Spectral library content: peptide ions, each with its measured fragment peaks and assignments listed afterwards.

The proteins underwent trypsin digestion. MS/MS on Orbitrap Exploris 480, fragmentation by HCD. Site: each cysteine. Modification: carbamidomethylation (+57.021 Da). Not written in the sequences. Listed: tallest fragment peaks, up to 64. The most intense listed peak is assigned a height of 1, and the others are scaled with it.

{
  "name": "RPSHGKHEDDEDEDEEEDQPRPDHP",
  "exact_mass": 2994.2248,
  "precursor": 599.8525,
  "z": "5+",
  "mz": [102.055,110.072,116.071,129.103,130.050,204.087,217.082,227.067,245.078,387.181,420.861,423.708,430.531,462.534,462.867,468.537,478.256,481.227,511.548,522.753,536.749,543.730,543.893,545.750,549.894,550.228,552.744,571.265,580.269,591.782,592.253,593.937,595.024,595.282,595.790,596.277,596.461,610.269,611.281,644.786,656.772,665.786,674.794,675.287,693.297,693.792,694.313,702.303,714.288,718.363,723.303,732.307,757.822,766.817,787.811,796.823,797.329,798.354,815.340,824.346,829.953,835.835,961.423,2898.563],
  "y": [1.00,0.33,0.38,0.20,0.11,0.15,0.20,0.15,0.38,0.20,0.17,0.13,0.10,0.10,0.13,0.73,0.11,0.16,0.39,0.19,0.15,0.10,0.18,0.36,0.26,0.31,0.14,0.14,0.25,0.11,0.13,0.15,0.23,0.12,0.14,0.17,0.10,0.71,0.16,0.32,0.16,0.18,0.44,0.23,0.16,0.17,0.09,0.90,0.12,0.19,0.23,0.78,0.14,0.34,0.12,0.11,0.12,0.10,0.12,0.28,0.17,0.11,0.12,0.10],
  "ion": ["immonium E","immonium H","y1","","","","internal ED-28","internal ED-18","internal ED","b10(3+)","","y7(2+)","","","","b12(3+)","b4","y8(2+)","b13(3+)","b9(2+)","y9-18(2+)","","","y9(2+)","b14(3+)","b14(3+) isotope","","b10-18(2+)","b10(2+)","","","","","","","","","y10(2+)","","b11(2+)","","y11-18(2+)","y11(2+)","","b12-18(2+)","b12-17(2+)","","b12(2+)","","y6","y12-18(2+)","y12(2+)","b13-18(2+)","b13(2+)","y13-18(2+)","y13(2+)","y13(2+) isotope","","b14-18(2+)","b14(2+)","","","",""]
}
How sure: secure

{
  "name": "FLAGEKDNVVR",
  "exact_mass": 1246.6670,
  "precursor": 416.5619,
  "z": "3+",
  "mz": [101.071,102.055,110.071,120.081,129.066,129.102,136.076,156.076,157.133,173.128,175.119,187.144,201.123,217.133,233.164,240.134,249.626,254.160,261.159,267.145,268.139,274.187,279.169,286.150,304.161,336.672,357.200,359.240,365.713,373.256,386.212,396.200,401.552,414.208,419.557,421.229,425.231,430.241,458.745,471.761,474.252,475.753,485.260,485.754,487.299,494.264,501.231,510.765,511.267,524.282,533.279,550.807,561.285,574.805,585.326,602.324,629.334,637.341,689.361,710.873,714.345,730.421,916.486,1020.530],
  "y": [0.04,0.09,0.05,1.00,0.04,0.22,0.02,0.03,0.04,0.10,0.12,0.05,0.04,0.10,0.36,0.03,0.04,0.04,0.09,0.02,0.02,0.03,0.02,0.04,0.03,0.02,0.03,0.02,0.10,0.02,0.03,0.04,0.02,0.08,0.02,0.04,0.09,0.02,0.21,0.03,0.03,0.02,0.03,0.04,0.07,0.71,0.02,0.02,0.03,0.09,0.03,0.13,0.06,0.03,0.02,0.17,0.02,0.22,0.02,0.06,0.02,0.10,0.04,0.02],
  "ion": ["internal AG-28","immonium E","","immonium F","internal AG","","","","","","y1","","","","a2","","","","b2","","","y2","","","","","y6-17(2+)","","y6(2+)","y3","","","","","","y7-18(2+)","","","y8(2+)","","","","y9-18(2+)","y9-17(2+)","y4","y9(2+)","","","","","","y10(2+)","","","","y5","b6-17","","","","","y6","y8",""]
}
How sure: secure

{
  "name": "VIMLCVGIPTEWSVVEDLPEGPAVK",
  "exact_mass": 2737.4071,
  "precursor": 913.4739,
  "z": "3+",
  "mz": [101.070,120.080,129.102,130.065,147.112,159.091,175.118,185.164,213.159,227.102,240.097,244.164,257.122,299.172,328.149,344.144,344.198,471.291,514.225,674.337,696.380,697.386,716.382,760.412,773.403,790.346,810.471,827.691,833.699,857.351,859.486,886.490,888.466,895.441,896.414,904.435,906.408,908.674,908.923,909.171,916.501,918.481,925.497,926.959,927.472,939.488,958.446,1043.469,1054.536,1063.568,1120.583,1121.482,1129.512,1129.963,1134.603,1140.058,1140.533,1153.605,1177.125,1177.612,1213.640,1252.672,1263.651,1339.691],
  "y": [0.13,0.29,0.40,0.35,0.13,0.39,0.13,0.12,0.17,0.10,0.19,0.09,0.08,0.08,0.09,0.08,0.13,0.16,0.09,0.11,0.10,1.00,0.13,0.24,0.25,0.15,0.21,0.09,0.15,0.11,0.10,0.49,0.11,0.08,0.12,0.13,0.09,0.11,0.44,0.46,0.39,0.09,0.35,0.08,0.17,0.15,0.10,0.17,0.48,0.27,0.16,0.15,0.09,0.09,0.26,0.11,0.10,0.49,0.09,0.12,0.10,0.10,0.22,0.19],
  "ion": ["","","y1-18","","y1","immonium W","","a2","b2","internal PE","","","","","internal PTE","internal VED","b3","y5","internal PTEW","","","y7","b6","","b7","","y8","","","","","b8","","","","","","","","","","","y9","y17(2+)","","","","","y10","","","","","","","","","y11","","","b11","y12","","y13"]
}
How sure: secure